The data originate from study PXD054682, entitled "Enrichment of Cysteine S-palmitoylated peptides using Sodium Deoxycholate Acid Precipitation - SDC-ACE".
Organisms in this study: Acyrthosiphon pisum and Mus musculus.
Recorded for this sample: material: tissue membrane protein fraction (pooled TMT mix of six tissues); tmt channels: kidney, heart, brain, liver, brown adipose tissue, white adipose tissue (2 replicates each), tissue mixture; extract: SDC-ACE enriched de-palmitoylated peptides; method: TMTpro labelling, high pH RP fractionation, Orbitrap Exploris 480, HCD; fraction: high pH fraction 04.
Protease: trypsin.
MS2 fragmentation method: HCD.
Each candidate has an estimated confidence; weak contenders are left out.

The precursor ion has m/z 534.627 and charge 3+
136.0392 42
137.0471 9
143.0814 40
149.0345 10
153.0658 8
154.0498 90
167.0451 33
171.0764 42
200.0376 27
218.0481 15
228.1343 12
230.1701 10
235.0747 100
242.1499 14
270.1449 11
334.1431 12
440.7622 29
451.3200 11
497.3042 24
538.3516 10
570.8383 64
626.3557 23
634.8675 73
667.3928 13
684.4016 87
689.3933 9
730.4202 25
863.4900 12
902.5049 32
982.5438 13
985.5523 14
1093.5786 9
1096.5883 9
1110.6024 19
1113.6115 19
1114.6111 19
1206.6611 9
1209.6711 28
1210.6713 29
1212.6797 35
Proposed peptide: SM(ox)VQFIGRESK(tmtpro)
Chance of being right: 99%
Theoretical neutral mass: 1600.8568 Da
Intensity explained: 48%
Cleavages seen: 8 of 10
Protein match: Mitochondrial carrier homolog 2 (Mtch2, Q791V5)
Taxon: Mus musculus
Measured neutral mass: 1600.859 Da
Residues whose order the peaks leave open: S1-M2, G7-R8
Peaks accounted for: 451.3200 y1; 538.3516 y2; 667.3928 y3; 440.7622 y5(2+); 497.3042 y6(2+); 570.8383 y7(2+); 634.8675 y8(2+); 684.4016 y9(2+); 235.0747 b2; 334.1431 b3; 863.4900 y5-NH3; 626.3557 y8-NH3(2+); 171.0764 b2-CH4SO; 270.1449 b3-CH4SO; 228.1343 internal VQ